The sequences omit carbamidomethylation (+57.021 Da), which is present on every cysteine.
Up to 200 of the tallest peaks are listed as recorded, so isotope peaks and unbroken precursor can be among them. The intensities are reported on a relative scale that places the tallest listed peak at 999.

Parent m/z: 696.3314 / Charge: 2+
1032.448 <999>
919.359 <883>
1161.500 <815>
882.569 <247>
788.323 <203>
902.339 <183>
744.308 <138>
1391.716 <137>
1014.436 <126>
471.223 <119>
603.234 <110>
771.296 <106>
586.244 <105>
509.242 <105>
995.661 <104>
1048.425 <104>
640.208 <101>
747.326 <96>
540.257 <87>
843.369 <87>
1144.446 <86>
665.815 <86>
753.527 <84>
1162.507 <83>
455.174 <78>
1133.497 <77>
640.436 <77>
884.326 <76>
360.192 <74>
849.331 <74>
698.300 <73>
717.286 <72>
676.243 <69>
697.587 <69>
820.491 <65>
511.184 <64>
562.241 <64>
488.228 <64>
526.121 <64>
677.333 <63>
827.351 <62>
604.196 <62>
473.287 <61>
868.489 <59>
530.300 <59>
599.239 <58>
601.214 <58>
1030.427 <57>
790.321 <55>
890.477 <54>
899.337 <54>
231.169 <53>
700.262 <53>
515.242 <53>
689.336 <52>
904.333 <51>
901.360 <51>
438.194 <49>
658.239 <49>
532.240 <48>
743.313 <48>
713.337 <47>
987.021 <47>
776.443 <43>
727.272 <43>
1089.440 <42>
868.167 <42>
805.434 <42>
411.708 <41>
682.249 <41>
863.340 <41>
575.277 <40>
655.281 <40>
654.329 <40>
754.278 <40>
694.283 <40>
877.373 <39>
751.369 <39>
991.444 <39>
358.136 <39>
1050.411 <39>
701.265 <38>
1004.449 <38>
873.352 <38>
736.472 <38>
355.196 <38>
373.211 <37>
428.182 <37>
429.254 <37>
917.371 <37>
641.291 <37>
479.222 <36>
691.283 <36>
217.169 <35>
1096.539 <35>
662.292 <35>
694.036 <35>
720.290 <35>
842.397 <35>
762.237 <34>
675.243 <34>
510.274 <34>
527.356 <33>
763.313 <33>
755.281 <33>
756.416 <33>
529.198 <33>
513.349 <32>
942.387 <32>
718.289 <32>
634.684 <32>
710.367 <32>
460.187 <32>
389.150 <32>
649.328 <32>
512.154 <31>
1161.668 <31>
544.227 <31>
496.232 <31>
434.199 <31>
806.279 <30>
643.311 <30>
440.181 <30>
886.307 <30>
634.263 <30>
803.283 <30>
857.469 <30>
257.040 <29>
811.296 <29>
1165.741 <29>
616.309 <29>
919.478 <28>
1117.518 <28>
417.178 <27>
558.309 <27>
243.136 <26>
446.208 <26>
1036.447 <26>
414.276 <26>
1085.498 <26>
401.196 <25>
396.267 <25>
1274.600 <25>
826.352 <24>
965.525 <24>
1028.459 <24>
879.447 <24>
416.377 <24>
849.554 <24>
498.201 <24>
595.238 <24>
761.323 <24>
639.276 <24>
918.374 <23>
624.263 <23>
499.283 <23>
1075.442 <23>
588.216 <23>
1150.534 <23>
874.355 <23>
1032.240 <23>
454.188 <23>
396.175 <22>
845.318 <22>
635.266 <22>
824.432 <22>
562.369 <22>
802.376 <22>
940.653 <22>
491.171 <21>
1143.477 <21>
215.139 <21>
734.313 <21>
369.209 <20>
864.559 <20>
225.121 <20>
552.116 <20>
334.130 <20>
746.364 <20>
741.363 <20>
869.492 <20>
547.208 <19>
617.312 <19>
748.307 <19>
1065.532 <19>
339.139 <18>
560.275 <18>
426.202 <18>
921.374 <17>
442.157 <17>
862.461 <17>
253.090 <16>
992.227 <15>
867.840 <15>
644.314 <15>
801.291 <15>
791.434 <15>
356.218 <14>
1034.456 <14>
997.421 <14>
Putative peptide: LGDNADMAMIELV - high
Error: +0.7 ppm; Share of listed intensity explained: 38%; Bond coverage: 7 of 12; Protein: Large ribosomal subunit protein bL17 (rplQ, A5FN14); Residues: 104-116; Species: Flavobacterium johnsoniae; Observed mass: 1390.648 Da
Fragment annotation:
231.17: y2
356.22: IEL internal
358.14: GDNA internal
389.15: ADMA internal
454.19: b5-NH3
471.22: b5
473.29: y4
586.24: b6
700.26: b7-NH3
701.27: b7-NH3+i
717.29: b7
718.29: b7+i
771.30: b8-NH3
788.32: b8
901.36: b9-H2O
902.34: b9-NH3
919.36: b9
1004.45: a10
1014.44: b10-H2O
1032.45: b10
1133.50: a11
1143.48: b11-H2O
1144.45: b11-NH3
1161.50: b11
1162.51: b11+i

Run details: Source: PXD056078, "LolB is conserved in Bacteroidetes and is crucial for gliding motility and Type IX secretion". Origin (species): Flavobacterium johnsoniae. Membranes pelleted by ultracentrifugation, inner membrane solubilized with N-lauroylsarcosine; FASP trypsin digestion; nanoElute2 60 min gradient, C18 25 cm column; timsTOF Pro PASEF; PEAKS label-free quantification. The digestion used trypsin. The peptides were measured on timsTOF Pro.